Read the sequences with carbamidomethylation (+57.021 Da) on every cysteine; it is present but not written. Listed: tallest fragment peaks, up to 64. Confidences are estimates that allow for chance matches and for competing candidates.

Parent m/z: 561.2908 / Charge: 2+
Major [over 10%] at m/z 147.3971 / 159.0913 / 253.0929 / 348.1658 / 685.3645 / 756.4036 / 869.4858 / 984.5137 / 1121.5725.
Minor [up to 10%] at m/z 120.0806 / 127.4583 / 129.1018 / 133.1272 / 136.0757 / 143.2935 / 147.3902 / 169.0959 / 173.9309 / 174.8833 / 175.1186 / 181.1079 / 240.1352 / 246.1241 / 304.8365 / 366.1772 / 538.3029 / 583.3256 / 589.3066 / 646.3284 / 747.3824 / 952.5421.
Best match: HDIAFTVYR (confident)
Calculated mass: 1120.5665 Da; Mass error: +0.4 ppm; Share of listed intensity explained: 80%; Bond coverage: 6 of 8; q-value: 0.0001; Precursor neutral mass: 1120.567 Da
Peaks accounted for:
1121.57 → prec
984.51 → y8
869.49 → y7
253.09 → b2
756.40 → y6
348.17 → b3-H2O
685.36 → y5
366.18 → b3
175.12 → y1
538.30 → y4
136.08 → Imm-Y
120.08 → Imm-F

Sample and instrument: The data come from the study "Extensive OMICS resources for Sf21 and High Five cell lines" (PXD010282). Organisms in this study: Spodoptera frugiperda and Trichoplusia ni. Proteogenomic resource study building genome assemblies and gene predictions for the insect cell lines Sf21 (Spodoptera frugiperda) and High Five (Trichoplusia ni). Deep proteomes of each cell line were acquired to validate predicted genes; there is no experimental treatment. Sample conditions: strain: High Five; material: cells; extract: tryptic peptides, high pH reversed-phase prefractionated; method: MaxQuant Andromeda peak list, HCD FTMS. Proteins were proteolysed with trypsin. Processing: isotope clusters collapsed and converted to charge 1; other peaks left as measured.